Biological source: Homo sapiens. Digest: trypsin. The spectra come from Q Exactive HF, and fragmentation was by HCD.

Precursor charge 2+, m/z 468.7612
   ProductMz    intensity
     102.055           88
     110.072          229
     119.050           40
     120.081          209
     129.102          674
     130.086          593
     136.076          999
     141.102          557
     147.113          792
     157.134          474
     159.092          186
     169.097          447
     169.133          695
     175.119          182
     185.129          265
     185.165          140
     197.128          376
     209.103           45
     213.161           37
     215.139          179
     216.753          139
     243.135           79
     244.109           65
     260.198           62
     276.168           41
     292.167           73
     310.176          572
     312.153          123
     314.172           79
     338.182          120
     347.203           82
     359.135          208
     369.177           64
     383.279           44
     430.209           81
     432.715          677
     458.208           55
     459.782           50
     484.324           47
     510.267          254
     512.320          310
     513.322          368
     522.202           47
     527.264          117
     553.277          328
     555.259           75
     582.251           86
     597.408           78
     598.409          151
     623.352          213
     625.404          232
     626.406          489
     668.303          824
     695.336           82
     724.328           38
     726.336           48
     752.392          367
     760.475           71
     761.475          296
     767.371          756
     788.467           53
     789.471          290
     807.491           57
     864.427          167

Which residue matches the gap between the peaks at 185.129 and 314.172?
The interval measures 129.043 and matches glutamate (E), residue mass 129.043.

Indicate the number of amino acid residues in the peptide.
Peptide length = 8 residues.

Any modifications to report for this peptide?
None to report.

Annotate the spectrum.
175.119 is y1, 276.168 is y2, 347.203 is y3, 510.267 is y4, 623.352 is y5, 752.392 is y6, 185.129 is b2, 314.172 is b3, 157.134 is a2, 102.055 is imm E, 136.076 is imm Y

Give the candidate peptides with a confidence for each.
{"ALEIYATR": "very strong"}
Likely co-fragmented peptide: APVDGWYK/2 at m/z 468.23, with 147.113 is y1, 169.097 is b2, 310.176 is y2, 553.277 is y4, 668.303 is y5, 767.371 is y6, 864.427 is y7